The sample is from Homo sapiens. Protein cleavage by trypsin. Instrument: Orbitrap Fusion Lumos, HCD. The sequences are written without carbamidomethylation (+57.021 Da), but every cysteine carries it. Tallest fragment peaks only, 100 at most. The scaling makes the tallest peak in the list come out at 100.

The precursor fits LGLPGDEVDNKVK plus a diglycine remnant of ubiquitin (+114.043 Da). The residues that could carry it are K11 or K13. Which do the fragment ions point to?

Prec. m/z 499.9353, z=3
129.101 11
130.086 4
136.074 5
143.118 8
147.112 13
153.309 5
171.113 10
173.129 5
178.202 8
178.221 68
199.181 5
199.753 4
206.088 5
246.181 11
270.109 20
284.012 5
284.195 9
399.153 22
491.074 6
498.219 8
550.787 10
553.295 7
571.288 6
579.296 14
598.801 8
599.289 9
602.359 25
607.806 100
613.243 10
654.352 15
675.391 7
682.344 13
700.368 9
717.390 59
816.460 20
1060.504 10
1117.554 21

With the modification at K11, the peptide reads LGLPGDEVDNK(+114.04)VK. K11 fits y(1) at 147.112 and y(2) at 246.181; the alternative, K13, fails to.

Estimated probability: 99%
Explained peaks: 129.101 = y(1)-H2O, 130.086 = y(1)-NH3, 143.118 = a(2), 147.112 = y(1), 171.113 = b(2), 246.181 = y(2), 270.109 = int PGD, 284.195 = b(3), 399.153 = int PGDE, 498.219 = int PGDEV, 553.295 = b(6), 571.288 = int VDNK(+114.04), 598.801 = y(10)-H2O(2+), 599.289 = y(10)-NH3(2+), 602.359 = y(4), 607.806 = y(10)(2+), 613.243 = int PGDEVD, 682.344 = b(7), 700.368 = y(5)-NH3, 717.390 = y(5), 816.460 = y(6), 1117.554 = y(9)